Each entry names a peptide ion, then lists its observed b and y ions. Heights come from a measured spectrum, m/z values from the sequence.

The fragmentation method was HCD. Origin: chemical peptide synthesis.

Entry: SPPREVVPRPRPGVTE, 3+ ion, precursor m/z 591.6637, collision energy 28
<pre>
185.092;13 [b2]
249.108;38 [y2]
333.682;13 [b6^2]
383.216;17 [b7^2]
502.251;8 [y5]
504.783;20 [y9^2]
509.793;42 [b9^2]
567.289;50 [b5]
603.851;100 [y11^2]
636.370;23 [b11^2]
666.357;10 [b6]
668.373;8 [y12^2]
746.423;9 [y13^2]
755.405;35 [y7]
765.425;17 [b7]
</pre>

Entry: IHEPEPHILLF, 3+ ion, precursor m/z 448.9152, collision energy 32
<pre>
166.086;60 [y1]
251.150;28 [b2]
279.170;2 [y2]
352.174;1 [b6^2]
380.193;25 [b3]
420.704;100 [b7^2]
477.246;29 [b4]
533.788;5 [b9^2]
606.288;11 [b5]
703.341;13 [b6]
840.400;15 [b7]
953.484;2 [b8]
</pre>

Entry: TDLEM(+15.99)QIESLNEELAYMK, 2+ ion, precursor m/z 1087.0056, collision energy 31
<pre>
147.113;21 [y1]
217.082;34 [b2]
278.153;51 [y2]
330.166;49 [b3]
441.217;65 [y3]
459.209;37 [b4]
512.254;78 [y4]
606.244;34 [b5]
625.338;27 [y5]
734.303;32 [b6]
754.380;27 [y6]
847.387;33 [b7]
997.466;53 [y8]
1197.582;92 [y10]
1326.625;100 [y11]
1439.709;66 [y12]
1567.767;23 [y13]
</pre>

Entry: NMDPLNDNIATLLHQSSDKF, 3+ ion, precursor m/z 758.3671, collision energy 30
<pre>
166.086;47 [y1]
246.091;64 [b2]
294.181;15 [y2]
361.118;29 [b3]
583.272;8 [y5]
848.390;17 [y7]
851.923;19 [y15^2]
908.465;17 [y16^2]
956.992;100 [y17^2]
1014.505;24 [y18^2]
1074.558;9 [y9]
1175.605;22 [y10]
1246.643;23 [y11]
</pre>

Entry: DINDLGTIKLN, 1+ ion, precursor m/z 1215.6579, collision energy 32
<pre>
229.118;27 [b2]
343.161;22 [b3]
374.240;57 [y3]
458.188;100 [b4]
487.324;32 [y4]
571.272;37 [b5]
628.294;19 [b6]
645.393;17 [y6]
729.341;45 [b7]
1083.604;66 [b10]
</pre>